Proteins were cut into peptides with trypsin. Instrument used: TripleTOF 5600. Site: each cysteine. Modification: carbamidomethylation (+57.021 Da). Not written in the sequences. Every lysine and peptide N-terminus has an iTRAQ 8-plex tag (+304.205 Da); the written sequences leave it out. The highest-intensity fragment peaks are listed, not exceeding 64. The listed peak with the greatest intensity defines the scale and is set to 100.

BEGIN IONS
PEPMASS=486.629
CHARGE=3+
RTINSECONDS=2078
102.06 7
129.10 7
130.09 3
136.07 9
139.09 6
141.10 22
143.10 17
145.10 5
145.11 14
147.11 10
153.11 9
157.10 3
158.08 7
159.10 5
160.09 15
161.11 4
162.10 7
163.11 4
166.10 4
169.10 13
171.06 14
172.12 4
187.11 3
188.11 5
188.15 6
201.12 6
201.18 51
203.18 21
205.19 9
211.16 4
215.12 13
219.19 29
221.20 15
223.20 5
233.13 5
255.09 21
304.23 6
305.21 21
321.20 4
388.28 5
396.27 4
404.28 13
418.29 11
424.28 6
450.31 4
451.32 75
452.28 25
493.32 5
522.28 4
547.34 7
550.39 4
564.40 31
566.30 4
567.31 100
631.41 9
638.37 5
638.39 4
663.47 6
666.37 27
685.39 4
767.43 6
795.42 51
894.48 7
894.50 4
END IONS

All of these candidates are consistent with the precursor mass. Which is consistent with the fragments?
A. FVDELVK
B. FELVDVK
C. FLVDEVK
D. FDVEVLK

D

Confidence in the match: firm, 99%
Annotated peaks:
ion	m/z
y1	451.32
y2	564.40
y3	663.47
b1	452.28
b2	567.31
b3	666.37
b4	795.42
b5	894.48
a1	424.28
a3	638.37
imm. E	102.06